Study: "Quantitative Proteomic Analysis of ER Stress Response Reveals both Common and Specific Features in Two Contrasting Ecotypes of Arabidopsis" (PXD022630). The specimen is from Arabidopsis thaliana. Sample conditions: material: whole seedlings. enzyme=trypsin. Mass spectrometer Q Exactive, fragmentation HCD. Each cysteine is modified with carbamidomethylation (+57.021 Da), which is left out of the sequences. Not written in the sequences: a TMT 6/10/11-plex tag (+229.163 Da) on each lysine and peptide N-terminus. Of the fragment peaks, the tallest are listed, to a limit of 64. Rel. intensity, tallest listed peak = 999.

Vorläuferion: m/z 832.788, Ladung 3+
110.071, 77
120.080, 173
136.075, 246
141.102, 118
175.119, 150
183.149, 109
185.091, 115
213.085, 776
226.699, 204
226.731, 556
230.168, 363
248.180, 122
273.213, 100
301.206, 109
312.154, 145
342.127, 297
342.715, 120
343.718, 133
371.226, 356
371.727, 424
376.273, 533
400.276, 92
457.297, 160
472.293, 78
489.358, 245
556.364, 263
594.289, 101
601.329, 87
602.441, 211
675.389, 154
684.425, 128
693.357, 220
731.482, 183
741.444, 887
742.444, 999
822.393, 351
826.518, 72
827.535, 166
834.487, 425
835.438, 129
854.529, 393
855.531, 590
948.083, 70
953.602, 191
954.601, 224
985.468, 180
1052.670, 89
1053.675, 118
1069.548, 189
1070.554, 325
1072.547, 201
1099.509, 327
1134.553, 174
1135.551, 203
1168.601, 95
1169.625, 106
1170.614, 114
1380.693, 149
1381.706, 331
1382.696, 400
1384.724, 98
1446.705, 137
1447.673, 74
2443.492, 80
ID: AVGVQGLVVPDVPLEETEM(+15.99)LR
Match probability: 99%
PTMs: oxidation on M19
Formula: C107[13C]4H187N26[15N]O35S
Share of listed intensity explained: 24%
Residues the ladder does not order: P10-L20
Labelled peaks: 175.119 is y(1), 301.206 is b(1), 400.276 is b(2), 457.297 is b(3), 556.364 is b(4), 684.425 is b(5), 741.444 is b(6), 854.529 is b(7), 953.602 is b(8), 1052.670 is b(9), 601.329 is y(5)-CH4SO, 1069.548 is y(9)-CH4SO, 1380.693 is y(12)-CH4SO, 273.213 is a(1), 230.168 is cleaved tag, 954.601 is b(8) iso1